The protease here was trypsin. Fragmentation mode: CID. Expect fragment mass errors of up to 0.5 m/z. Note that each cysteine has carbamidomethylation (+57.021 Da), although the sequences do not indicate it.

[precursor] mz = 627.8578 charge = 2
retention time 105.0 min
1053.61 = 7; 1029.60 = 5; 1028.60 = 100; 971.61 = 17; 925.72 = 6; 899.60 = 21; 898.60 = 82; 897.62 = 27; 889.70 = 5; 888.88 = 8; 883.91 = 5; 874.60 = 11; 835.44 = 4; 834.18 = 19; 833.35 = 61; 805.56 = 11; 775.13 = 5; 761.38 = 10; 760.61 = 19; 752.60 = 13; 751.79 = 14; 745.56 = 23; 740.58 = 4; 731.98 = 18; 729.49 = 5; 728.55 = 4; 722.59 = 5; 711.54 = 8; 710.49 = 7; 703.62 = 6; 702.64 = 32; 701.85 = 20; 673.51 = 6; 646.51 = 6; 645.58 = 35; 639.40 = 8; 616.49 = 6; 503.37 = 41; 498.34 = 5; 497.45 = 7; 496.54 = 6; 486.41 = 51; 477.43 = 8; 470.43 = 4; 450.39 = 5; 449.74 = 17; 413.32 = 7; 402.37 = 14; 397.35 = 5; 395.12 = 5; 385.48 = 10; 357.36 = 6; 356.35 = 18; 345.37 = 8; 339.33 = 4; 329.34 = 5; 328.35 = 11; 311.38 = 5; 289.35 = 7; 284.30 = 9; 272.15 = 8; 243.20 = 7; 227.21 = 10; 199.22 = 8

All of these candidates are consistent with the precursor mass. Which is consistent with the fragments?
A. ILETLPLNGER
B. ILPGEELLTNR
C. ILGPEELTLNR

The answer is ILGPEELTLNR, option C.

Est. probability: 0.99
Interpreted peaks: 1028.60 y9 | 486.41 y8^2+ or y4-NH3 | 503.37 y4 | 745.56 y6 | 971.61 y8 | 402.37 y3 | 874.60 y7 | 227.21 b2 | 284.30 b3 | 199.22 a2 | 639.40 b6 | 477.43 y8-H2O^2+ | 272.15 y2-NH3 | 289.35 y2 | 616.49 y5 | 1029.60 y9 13C | 728.55 y6-NH3